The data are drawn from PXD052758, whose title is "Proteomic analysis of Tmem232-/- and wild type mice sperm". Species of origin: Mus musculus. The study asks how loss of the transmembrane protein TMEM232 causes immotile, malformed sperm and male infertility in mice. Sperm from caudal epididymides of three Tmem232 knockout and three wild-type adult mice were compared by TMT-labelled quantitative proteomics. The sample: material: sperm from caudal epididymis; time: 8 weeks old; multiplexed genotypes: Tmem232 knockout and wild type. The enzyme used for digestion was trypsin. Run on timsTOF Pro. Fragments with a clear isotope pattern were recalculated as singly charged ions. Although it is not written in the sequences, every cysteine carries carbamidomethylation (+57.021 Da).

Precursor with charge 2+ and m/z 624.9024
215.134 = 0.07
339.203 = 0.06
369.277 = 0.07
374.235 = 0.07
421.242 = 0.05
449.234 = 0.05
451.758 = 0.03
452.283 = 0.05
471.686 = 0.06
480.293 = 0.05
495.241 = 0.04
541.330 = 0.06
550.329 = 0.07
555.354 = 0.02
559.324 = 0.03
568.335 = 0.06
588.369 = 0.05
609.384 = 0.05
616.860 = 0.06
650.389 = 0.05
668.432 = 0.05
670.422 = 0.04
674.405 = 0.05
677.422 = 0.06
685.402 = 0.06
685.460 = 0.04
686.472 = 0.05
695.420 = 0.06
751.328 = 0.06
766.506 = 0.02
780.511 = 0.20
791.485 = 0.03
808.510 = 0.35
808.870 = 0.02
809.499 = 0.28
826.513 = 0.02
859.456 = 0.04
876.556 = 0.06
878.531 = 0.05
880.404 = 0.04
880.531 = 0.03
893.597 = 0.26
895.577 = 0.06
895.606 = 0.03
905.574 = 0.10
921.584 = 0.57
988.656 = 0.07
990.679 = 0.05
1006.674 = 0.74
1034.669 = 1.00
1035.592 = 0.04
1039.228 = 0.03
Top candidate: TLLLFLLFLR 90%
Elemental formula: C64H105N13O12 | Explained intensity: 36% | Backbone bonds with an ion: 4 of 9 | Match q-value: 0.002 | Protein match: Protoporphyrinogen oxidase (Ppox, A0A0A6YX50) | Protein positions: 71-80 | Taxon: Mus musculus | Measured neutral mass: 1247.790 Da | Order taken from the database: T1-L2, L6-R10
Assigned peaks: 808.510: y6, 921.584: y7, 1034.669: y8, 588.369: b5, 791.485: y6-NH3